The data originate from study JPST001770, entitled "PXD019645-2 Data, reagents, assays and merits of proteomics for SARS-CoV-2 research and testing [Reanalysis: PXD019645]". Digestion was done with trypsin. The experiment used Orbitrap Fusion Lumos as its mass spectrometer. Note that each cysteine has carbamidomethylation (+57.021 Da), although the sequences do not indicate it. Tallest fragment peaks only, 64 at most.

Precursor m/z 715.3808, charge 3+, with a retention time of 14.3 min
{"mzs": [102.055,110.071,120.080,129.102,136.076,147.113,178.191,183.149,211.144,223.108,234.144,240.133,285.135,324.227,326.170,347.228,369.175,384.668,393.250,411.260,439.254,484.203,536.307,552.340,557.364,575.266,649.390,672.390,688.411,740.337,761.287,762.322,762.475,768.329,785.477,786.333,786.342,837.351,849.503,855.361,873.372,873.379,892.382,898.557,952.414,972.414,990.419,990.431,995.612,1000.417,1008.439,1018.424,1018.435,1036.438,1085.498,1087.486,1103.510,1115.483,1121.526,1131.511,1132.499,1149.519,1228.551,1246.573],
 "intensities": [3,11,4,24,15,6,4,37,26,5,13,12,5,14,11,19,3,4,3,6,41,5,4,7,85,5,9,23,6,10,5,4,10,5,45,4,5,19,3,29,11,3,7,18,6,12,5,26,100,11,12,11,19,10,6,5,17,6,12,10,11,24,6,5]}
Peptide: EKEDFHSYLPIIDPILSK 99%
Mods: none
Chemical formula: C100H154N22O30
Monoisotopic mass: 2143.1201 Da
Mass error: +0.2 ppm
Matched intensity: 77%
Cleavages seen: 11 of 17
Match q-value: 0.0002
Neutral mass: 2143.121 Da
Labelled peaks: 102.055 a1; 110.071 imm H; 120.080 imm F; 129.102 y1-H2O; 136.076 imm Y; 147.113 y1; 183.149 internal LP-CO; 211.144 internal LP; 234.144 y2; 240.133 b2-H2O; 285.135 internal FH; 324.227 internal LPI; 326.170 internal IDP; 347.228 y3; 369.175 b3-H2O; 384.668 b6-H2O(2+); 411.260 internal PILS; 439.254 internal PIID; 484.203 b4-H2O; 536.307 internal PIIDP; 557.364 y5; 575.266 b9(2+); 649.390 internal PIIDPI; 672.390 y6; 768.329 b6-H2O; 785.477 y7; 786.342 b6; 855.361 b7-H2O; 873.372 b7; 898.557 y8; 995.612 y9; 1008.439 a8; 1018.424 b8-H2O; 1036.438 b8; 1121.526 a9; 1131.511 b9-H2O; 1132.499 b9-NH3; 1149.519 b9; 1228.551 b10-H2O; 1246.573 b10